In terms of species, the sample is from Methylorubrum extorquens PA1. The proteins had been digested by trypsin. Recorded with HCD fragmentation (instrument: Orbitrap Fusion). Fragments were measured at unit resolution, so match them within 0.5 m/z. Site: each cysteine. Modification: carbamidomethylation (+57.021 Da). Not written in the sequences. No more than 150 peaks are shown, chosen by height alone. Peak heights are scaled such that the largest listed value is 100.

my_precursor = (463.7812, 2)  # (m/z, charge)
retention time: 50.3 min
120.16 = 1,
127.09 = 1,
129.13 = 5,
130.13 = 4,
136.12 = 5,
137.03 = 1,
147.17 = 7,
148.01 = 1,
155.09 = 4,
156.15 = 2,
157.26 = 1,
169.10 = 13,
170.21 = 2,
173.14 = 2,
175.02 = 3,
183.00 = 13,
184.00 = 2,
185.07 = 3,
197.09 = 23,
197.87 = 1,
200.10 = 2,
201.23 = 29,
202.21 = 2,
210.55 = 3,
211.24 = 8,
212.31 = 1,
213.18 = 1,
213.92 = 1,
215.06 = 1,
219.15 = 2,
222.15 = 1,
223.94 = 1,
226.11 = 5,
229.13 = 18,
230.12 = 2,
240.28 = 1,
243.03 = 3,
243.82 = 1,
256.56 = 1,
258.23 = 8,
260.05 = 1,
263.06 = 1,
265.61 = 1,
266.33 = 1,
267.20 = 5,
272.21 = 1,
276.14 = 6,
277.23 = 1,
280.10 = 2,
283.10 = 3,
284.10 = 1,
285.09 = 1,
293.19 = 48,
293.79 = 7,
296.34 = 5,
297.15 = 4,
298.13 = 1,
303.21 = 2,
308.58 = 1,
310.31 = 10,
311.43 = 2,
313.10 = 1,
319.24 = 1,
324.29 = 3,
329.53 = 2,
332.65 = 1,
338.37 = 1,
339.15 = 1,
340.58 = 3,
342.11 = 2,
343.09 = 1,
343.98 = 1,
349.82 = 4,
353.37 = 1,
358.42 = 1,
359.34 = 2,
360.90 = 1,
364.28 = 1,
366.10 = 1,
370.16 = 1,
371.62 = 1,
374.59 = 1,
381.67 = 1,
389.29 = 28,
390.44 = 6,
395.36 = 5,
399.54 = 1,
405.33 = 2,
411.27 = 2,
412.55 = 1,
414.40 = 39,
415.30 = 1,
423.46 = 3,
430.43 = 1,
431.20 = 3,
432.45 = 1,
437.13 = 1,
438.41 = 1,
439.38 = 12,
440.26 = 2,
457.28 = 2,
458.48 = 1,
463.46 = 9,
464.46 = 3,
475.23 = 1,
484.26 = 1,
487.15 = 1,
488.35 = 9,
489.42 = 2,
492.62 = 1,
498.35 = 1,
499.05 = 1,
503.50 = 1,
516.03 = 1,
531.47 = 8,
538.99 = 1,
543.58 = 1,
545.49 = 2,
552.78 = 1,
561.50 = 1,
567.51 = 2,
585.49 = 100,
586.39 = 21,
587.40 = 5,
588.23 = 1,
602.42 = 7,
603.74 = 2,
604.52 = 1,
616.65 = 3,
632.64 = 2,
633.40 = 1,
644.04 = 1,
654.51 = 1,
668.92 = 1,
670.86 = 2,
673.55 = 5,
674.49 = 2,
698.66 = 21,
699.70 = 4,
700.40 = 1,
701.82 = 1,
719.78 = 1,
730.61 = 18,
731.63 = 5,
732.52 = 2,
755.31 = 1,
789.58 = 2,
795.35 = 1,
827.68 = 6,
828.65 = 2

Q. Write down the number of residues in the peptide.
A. It contains 8 residues.

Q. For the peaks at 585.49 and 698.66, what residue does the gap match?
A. Gap of 113.17 observed, consistent with residue mass 113.08 for leucine or isoleucine (L/I).

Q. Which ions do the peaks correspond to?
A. 147.17 y(1) | 276.14 y(2) | 389.29 y(3) | 488.35 y(4) | 585.49 y(5) | 293.19 y(5)^2+ | 698.66 y(6) | 229.13 b(2) | 439.38 b(4) | 129.13 y(1)-18 | 258.23 y(2)-18 | 211.24 b(2)-18 | 324.29 b(3)-18 | 201.23 a(2) | 411.27 a(4) | 390.44 y(3) isotope | 440.26 b(4) isotope | 489.42 y(4) isotope | 586.39 y(5) isotope | 699.70 y(6) isotope

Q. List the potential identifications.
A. EVIPVIEK
Confidence in the match: 99%

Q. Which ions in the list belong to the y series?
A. y1, y2, y3, y4, y5 and y6.

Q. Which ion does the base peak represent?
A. At m/z 585.49: y(5), corresponding to the last 5 residues (PVIEK), charge 1+.

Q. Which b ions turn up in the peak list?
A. b2 and b4.

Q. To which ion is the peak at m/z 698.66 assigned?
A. The signal at m/z 698.66 corresponds to y(6), namely the last 6 residues (IPVIEK), charge 1+.